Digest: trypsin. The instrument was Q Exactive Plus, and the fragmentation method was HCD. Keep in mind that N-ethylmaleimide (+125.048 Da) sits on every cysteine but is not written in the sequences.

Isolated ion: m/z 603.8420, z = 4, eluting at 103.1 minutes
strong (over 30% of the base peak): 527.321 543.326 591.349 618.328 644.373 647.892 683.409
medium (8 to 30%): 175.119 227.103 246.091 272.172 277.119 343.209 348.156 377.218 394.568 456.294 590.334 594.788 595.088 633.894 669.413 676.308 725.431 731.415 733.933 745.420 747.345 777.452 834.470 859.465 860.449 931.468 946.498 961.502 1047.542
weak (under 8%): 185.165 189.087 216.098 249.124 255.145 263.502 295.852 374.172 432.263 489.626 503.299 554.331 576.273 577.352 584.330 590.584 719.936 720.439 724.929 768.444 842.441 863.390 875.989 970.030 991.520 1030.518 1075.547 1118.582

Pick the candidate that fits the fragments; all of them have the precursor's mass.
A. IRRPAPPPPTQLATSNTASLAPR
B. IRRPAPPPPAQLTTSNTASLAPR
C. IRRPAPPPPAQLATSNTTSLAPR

Answer: C

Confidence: almost certain
Labelled peaks: y1 = 175.119; y2 = 272.172; y3 = 343.209; y4 = 456.294; y5 = 543.326; y6 = 644.373; y7 = 745.420; y8 = 859.465; y9 = 946.498; y10 = 1047.542; y11 = 1118.582; b7³⁺ = 263.502; b8³⁺ = 295.852; b10²⁺ = 527.321; b11²⁺ = 591.349; b11³⁺ = 394.568; b12²⁺ = 647.892; b12³⁺ = 432.263; b13²⁺ = 683.409; b14²⁺ = 733.933; b14³⁺ = 489.626; b15²⁺ = 777.452; b16²⁺ = 834.470; b17³⁺ = 590.334; y2-NH3 = 255.145; y8-NH3 = 842.441; y10-NH3 = 1030.518; b5-NH3 = 577.352; b14-H2O²⁺ = 724.929; b15-H2O²⁺ = 768.444; b17-H2O²⁺ = 875.989; b19-H2O²⁺ = 970.030; int TS = 189.087; int NT = 216.098; b14-H2O²⁺+i = 725.431